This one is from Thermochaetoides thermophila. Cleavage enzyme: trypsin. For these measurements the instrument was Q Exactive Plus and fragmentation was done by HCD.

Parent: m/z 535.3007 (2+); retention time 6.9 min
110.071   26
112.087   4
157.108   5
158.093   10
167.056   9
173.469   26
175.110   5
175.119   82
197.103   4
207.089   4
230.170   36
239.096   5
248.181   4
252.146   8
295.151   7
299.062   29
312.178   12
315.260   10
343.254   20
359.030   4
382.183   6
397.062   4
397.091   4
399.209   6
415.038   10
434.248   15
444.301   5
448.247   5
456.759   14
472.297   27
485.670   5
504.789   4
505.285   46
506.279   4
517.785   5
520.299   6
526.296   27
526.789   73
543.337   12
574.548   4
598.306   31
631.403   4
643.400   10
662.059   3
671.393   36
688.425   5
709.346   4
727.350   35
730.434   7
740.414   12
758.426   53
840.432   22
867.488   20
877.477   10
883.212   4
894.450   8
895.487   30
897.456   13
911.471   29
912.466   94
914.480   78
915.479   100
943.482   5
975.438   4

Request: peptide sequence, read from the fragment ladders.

The 2+ precursor ion, m/z 535.3007, has neutral mass 1068.587 Da.

y-ion series, C-terminus onward, starting at 19.018 (water plus a proton):
y1 175.119: +156.101 = R
y2 312.178: +137.059 = H
y3 399.209: +87.031 = S
y5 598.306: +199.097 = a gap, perhaps A + Q
y6 727.350: +129.044 = E
Last y -> MH+ (whole peptide): 342.24 = L/I with the terminal +229.16

b series, reading in from the N-terminus, initial value a proton (1.007):
b1 343.254: +342.247 = L/I with the terminal +229.16
b2 472.297: +129.043 = E
b3 543.337: +71.040 = A
b4 671.393: +128.056 = Q
b5 758.426: +87.033 = S
b6 895.487: +137.061 = H
Delta mass, final b ion to full peptide (MH+ minus water): 156.10 = R

Matched to (tmt)-LEAQSHR, 1068.588 Da calc. The masses do not tell L from I, so that choice is not read from the ladders.

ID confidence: 0.99
Fragment ions: 175.119 (y1+); 312.178 (y2+); 399.209 (y3+); 598.306 (y5+); 727.350 (y6+); 343.254 (b1+); 472.297 (b2+); 543.337 (b3+); 671.393 (b4+); 758.426 (b5+); 895.487 (b6+); 448.247 (b6++); 157.108 (y1-H2O+); 158.093 (y1-NH3+); 295.151 (y2-NH3+); 382.183 (y3-NH3+); 740.414 (b5-H2O+); 877.477 (b6-H2O+); 315.260 (a1+); 444.301 (a2+); 643.400 (a4+); 730.434 (a5+); 867.488 (a6+); 526.296 (precursor-H2O++); 526.789 (precursor-NH3++); 110.071 (imm. H); 112.087 (imm. R-NH3); 230.170 (cleaved tag)